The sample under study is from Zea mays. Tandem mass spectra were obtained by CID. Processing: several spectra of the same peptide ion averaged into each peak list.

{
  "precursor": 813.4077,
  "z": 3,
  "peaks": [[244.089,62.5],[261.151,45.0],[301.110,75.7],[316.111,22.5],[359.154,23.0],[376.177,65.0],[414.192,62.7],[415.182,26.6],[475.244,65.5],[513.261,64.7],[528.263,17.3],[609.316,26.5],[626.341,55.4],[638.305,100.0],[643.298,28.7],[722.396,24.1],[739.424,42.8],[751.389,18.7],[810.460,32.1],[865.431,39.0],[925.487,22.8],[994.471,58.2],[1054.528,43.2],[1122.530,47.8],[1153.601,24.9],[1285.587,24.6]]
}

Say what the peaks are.
y5 (638.305); b3 (301.110); y4 (475.244); y3 (376.177); b5 (513.261); b4 (414.192); b2 (244.089); y8 (994.471); b6 (626.341); y9 (1122.530); y2 (261.151); b10 (1054.528); b7 (739.424); y7 (865.431); b8 (810.460); y10²⁺ (643.298); int(ADEV) (415.182); b6-NH3 (609.316); b11 (1153.601); y10 (1285.587); b7-NH3 (722.396); y3-NH3 (359.154); b9 (925.487); int(ADE) (316.111); y6 (751.389)

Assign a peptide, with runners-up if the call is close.
NEGLVLLADEVYQENIYVDNK
Probability correct: 99%

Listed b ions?
b2, b3, b4, b5, b6, b7, b8, b9, b10 and b11.

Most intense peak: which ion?
The ion at m/z 638.305 is y5, corresponding to the last 5 residues (YVDNK), charge 1+.

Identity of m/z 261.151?
The peak at m/z 261.151 is assigned to y2, which represents the last 2 residues (NK), charge 1+.